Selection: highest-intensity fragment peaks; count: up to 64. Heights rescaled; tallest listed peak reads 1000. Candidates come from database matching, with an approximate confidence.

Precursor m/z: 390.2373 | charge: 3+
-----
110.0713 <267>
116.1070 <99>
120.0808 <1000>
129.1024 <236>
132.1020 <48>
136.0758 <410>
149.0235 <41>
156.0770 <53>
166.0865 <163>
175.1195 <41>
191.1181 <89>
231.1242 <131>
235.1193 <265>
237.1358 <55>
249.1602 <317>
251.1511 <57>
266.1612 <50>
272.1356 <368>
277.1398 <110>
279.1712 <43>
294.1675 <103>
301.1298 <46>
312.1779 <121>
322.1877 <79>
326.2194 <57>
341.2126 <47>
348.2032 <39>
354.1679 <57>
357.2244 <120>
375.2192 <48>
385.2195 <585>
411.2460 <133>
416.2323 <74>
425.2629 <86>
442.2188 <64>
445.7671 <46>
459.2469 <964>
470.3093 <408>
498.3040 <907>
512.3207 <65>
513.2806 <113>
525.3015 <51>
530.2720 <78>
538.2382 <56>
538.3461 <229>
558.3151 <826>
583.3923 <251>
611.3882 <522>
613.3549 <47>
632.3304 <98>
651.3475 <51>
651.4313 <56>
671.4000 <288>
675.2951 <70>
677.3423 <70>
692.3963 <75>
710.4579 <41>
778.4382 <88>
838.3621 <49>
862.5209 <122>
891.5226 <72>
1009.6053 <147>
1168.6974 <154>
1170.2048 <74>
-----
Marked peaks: 110.0713 (immonium H), 120.0808 (immonium F), 166.0865 (y1), 237.1358 (int VH), 272.1356 (b2), 294.1675 (int HR), 322.1877 (y2), 357.2244 (a3), 385.2195 (b3), 442.2188 (y3-NH3), 459.2469 (y3), 470.3093 (a4), 498.3040 (b4), 558.3151 (y4), 583.3923 (a5), 611.3882 (b5), 671.4000 (y5), 710.4579 (b6), 1168.6974 (precursor)
Putative peptide: RDLLLVHRF
Match confidence: 99%
Modifications: none | Elemental formula: C54H89N17O12 | Precursor error: +2.1 ppm | Share of listed intensity explained: 62% | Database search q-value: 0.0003 | Precursor neutral mass: 1167.690 Da
Probable co-eluting peptide: IYIKHPHLF (3+, m/z 389.89): 279.1712 (y2), 416.2323 (y3), 513.2806 (y4), 778.4382 (y6), 891.5226 (y7)

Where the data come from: The sample under study is from Homo sapiens. Sample details: material: primary tumor tissue (large intestine); clinical group: colorectal adenocarcinoma; extract: HLA class I peptides (W6/32 immunoprecipitation). There was no protease digestion in this experiment. Instrument | Orbitrap Ascend.